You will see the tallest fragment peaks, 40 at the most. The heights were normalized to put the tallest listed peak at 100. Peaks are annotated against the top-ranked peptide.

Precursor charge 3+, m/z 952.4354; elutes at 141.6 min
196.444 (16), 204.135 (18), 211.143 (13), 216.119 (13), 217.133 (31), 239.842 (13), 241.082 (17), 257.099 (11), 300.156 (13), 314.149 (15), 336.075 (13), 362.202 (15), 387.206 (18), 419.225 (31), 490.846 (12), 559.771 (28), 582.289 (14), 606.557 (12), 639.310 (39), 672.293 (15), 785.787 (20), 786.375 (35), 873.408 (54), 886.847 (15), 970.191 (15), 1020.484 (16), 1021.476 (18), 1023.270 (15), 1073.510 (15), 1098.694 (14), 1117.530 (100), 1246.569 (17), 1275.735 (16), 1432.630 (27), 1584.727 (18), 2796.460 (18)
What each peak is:
204.135 → y_2
362.202 → y_4
419.225 → y_5
582.289 → y_6
639.310 → y_7
786.375 → y_8
873.408 → y_9
1020.484 → y_10
1117.530 → y_11
1246.569 → y_12
1432.630 → y_14
300.156 → int(LGE)
Rank 1: IGWSLNYC[Carbamidomethyl]STQLGEEPFSFGYGGTGK
Certainty: 0.90
Precursor mass error: -2.3 ppm; Bond coverage: 11 of 25; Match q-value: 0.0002; Taxon: Sparus aurata; Order not shown by the fragments: I1-L12, G13-E14, G23-T24, G25-K26

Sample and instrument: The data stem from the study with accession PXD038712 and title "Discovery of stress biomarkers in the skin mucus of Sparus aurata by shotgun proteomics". Derived from Sparus aurata. Sample details: material: skin mucus; treatment: hypoxia. The protein sample was treated with trypsin for digestion. These spectra were measured on Q Exactive.